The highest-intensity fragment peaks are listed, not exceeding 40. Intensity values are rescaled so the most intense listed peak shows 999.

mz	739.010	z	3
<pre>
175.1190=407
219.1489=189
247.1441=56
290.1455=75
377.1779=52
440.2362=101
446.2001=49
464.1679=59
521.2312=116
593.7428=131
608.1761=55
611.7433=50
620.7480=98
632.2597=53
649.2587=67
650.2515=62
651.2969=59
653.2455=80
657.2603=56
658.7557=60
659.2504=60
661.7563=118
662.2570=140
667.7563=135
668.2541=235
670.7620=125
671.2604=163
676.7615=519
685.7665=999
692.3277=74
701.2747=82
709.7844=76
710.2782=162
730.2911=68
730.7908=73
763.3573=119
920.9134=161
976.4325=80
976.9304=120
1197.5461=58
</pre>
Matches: {"VFQGTDEQLNDLYHN[Deamidated]HQR": "75%", "other": "25%"}
Fragment ions: y1 (175.12) | a2 (219.15) | b2 (247.14) | y3 (440.24) | y5 (692.33) | y15^2 (920.91) | y16-NH3^2 (976.43) | y16-NH3^2 13C (976.93) | y9 (1197.55)

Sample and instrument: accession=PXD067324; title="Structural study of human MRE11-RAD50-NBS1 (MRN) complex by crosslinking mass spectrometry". The sample is from Homo sapiens. MRN (Expi293F) with 80 bp dsDNA, ATP and ATM crosslinked with BS3, SDS-PAGE, in-gel trypsin digestion, C18 StageTips; EASY-nLC 1200 55 cm C18 column, Orbitrap Exploris 480 DDA top10, stepped HCD; xiSEARCH crosslink search. Conditions of this sample: material: purified recombinant MRN complex with ATM and DNA; strain: Expi293F (expression host); treatment: BS3 crosslinking with 80 bp dsDNA, ATP and ATM; extract: in-gel trypsin digest. Enzyme: trypsin. Instrument for these spectra: Orbitrap Exploris 480. Processing: isotope clusters collapsed and converted to charge 1; other peaks left as measured.